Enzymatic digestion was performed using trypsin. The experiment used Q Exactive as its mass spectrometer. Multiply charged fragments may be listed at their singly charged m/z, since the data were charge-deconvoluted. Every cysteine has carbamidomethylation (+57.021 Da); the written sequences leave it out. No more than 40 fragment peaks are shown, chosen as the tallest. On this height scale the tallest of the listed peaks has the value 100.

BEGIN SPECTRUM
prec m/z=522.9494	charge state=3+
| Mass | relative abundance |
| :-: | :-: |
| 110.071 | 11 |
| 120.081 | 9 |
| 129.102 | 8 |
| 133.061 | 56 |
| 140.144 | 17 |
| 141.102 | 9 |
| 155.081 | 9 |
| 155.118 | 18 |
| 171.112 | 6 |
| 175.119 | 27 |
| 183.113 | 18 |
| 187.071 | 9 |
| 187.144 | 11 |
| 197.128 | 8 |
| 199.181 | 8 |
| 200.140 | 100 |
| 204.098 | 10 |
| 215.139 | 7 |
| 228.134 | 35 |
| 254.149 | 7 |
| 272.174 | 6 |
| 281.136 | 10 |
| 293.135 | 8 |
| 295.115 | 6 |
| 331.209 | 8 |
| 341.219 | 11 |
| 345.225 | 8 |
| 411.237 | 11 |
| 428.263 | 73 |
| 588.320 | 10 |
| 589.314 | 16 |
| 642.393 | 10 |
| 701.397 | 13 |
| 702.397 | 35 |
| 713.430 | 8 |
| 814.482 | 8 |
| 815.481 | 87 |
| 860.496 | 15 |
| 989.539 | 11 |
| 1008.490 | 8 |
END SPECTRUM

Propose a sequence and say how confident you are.
1. IGGVNHEFATIPGVR - 0.99

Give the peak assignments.
110.071 is immonium H; 120.081 is immonium F; 155.081 is int. PG; 171.112 is b2; 175.119 is y1; 187.144 is int. TI-CO; 197.128 is int. TI-H2O; 200.140 is a3; 215.139 is int. TI; 228.134 is b3; 254.149 is int. PGV; 331.209 is y3; 411.237 is y4-NH3; 428.263 is y4; 642.393 is y6; 713.430 is y7; 860.496 is y8; 989.539 is y9; 1008.490 is b10-H2O